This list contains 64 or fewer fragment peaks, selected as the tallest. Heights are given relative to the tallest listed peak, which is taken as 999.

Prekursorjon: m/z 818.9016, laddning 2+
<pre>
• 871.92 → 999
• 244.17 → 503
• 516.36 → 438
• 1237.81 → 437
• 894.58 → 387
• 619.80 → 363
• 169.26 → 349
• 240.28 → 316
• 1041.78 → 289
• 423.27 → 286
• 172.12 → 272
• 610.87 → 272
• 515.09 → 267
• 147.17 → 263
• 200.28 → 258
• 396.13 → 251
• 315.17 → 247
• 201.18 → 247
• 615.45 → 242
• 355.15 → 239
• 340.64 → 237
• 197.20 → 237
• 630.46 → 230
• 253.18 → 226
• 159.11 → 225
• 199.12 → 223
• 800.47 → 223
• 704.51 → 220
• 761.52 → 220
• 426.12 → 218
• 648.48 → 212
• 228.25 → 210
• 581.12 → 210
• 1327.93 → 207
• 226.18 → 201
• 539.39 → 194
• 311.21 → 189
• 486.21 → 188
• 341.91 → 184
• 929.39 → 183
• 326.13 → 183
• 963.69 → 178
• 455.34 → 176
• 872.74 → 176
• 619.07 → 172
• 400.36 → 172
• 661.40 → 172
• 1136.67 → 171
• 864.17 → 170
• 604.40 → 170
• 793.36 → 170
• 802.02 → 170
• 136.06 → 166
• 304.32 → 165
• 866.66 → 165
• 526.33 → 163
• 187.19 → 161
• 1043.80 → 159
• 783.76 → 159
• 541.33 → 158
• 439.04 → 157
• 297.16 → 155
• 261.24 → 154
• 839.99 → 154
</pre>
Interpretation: GNLDPVFEEQYLGR
Probability: 0.90
PTMs: none
Formula: C73H109N19O24
Calculated monoisotopic mass: 1635.7893 Da
Intensity explained: 14%
Protein: Translation initiation factor IF-2 (infB, Q9RTG5)
Residues: 494-507
Organism: Deinococcus radiodurans
Explained peaks: 1237.81 [y10], 894.58 [y7], 619.80 [y10++], 1041.78 [y8], 172.12 [b2], 400.36 [b4], 136.06 [imm Y]

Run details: The digest was prepared with trypsin. Fragmentation | HCD. Fragment m/z values are accurate only to about 0.5.